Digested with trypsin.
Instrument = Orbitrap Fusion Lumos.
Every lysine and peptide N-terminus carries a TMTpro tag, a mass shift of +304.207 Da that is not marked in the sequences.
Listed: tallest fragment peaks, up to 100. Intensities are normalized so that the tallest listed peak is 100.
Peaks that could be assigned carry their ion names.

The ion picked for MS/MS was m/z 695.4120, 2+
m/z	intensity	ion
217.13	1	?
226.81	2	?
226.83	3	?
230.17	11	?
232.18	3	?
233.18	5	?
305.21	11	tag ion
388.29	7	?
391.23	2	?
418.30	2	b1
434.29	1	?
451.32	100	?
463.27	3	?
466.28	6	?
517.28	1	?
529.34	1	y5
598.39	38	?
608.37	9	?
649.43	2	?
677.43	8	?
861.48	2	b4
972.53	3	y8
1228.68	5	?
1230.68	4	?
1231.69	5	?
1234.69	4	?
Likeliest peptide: IWQEVALAR, probability 0.90
Modified residues: only the fixed ones | Precursor mass error: -0.5 ppm | Cleavages seen: 2 of 8 | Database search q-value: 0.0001 | Neutral mass: 1388.809 Da